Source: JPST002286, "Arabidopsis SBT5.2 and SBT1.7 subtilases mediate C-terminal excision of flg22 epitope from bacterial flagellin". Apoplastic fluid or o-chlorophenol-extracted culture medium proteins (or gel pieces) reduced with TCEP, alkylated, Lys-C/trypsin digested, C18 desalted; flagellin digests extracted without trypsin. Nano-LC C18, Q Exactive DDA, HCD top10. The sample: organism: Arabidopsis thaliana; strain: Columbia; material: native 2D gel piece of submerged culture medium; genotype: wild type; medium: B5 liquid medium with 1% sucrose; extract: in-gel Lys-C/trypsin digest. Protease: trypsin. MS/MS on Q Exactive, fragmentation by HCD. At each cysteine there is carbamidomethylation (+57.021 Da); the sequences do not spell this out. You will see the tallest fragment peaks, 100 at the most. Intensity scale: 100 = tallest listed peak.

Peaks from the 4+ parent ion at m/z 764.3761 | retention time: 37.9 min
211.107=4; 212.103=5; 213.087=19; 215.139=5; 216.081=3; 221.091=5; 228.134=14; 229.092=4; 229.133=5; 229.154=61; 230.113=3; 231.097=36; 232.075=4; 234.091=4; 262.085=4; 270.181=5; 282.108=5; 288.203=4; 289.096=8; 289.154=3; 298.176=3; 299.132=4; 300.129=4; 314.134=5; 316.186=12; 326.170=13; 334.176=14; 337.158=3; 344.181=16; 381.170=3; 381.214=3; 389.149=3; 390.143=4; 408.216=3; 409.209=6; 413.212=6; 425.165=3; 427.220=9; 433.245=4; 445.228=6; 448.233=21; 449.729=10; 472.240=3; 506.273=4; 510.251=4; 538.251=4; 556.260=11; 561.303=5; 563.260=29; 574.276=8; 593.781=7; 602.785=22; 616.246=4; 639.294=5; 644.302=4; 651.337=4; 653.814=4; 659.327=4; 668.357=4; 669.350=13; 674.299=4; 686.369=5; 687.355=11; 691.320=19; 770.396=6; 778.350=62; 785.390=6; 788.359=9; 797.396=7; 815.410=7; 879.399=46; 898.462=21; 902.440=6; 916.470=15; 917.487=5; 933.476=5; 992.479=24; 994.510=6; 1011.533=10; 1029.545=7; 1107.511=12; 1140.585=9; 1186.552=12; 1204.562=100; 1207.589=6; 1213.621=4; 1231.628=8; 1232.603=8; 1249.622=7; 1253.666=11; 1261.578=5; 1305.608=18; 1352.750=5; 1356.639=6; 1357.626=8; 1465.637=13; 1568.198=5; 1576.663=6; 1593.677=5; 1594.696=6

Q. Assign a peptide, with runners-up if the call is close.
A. TELTELQTLYGLVQCTPDLTSQDCLR, probability 0.99

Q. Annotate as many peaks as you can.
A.
212.103	QT-H2O internal
213.087	b2-H2O
215.139	LT internal
221.091	YG internal
228.134	VQ internal
230.113	QT internal
231.097	b2
234.091	CT-CO internal
262.085	CT internal
270.181	GLV internal
288.203	y2
289.096	QC internal
314.134	TPD internal
316.186	a3
326.170	b3-H2O
334.176	LYG internal
337.158	y5-H2O++
344.181	b3
381.170	y6-NH3++
389.149	DCL internal
390.143	QCT internal
427.220	b4-H2O
433.245	YGLV internal
445.228	b4
448.233	y3
472.240	TELQ internal
556.260	b5-H2O
563.260	y4
574.276	b5
593.781	y10-H2O++
602.785	y10++
644.302	y11-H2O++
669.350	b6-H2O
674.299	y5-NH3
687.355	b6
691.320	y5
778.350	y6
797.396	b7-H2O
815.410	b7
879.399	y7
916.470	b8
992.479	y8
1011.533	b9-H2O
1029.545	b9
1107.511	y9
1186.552	y10-H2O
1204.562	y10
1231.628	b11-H2O
1232.603	b11-NH3
1249.622	b11
1305.608	y11
1465.637	y12
1576.663	y13-NH3